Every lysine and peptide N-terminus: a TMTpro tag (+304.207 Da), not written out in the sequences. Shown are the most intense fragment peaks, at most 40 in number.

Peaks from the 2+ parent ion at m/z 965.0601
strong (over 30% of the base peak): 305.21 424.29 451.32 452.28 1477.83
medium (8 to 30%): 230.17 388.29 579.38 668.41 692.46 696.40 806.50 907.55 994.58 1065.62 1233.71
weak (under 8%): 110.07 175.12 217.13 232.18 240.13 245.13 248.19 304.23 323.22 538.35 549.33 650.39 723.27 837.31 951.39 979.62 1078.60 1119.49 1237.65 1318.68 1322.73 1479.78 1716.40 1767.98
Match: FPFPAASTNLQK
Reliability: firm, 99%
PTMs: only the fixed ones
Chemical formula: C78[13C]14H143N17[15N]4O23
Precursor error: +2.1 ppm
Share of listed intensity explained: 77%
Backbone bonds with an ion: 10 of 11
Marked peaks: 217.13 -> int. PF-CO, 240.13 -> int. PAA, 245.13 -> int. PF, 305.21 -> tag ion, 424.29 -> a(1), 451.32 -> y(1), 452.28 -> b(1), 549.33 -> b(2), 579.38 -> y(2), 668.41 -> a(3), 692.46 -> y(3), 696.40 -> b(3), 806.50 -> y(4), 907.55 -> y(5), 994.58 -> y(6), 1065.62 -> y(7), 1233.71 -> y(9), 1237.65 -> b(9), 1477.83 -> y(11)

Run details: Sample source (organism): Mus musculus. Recorded for this sample: strain: C57BL/6J; genotype: wild type; mixed in run: ages 6, 15, 24 and 30 months. Peptides were generated by digestion with trypsin. Run on Orbitrap Fusion Lumos.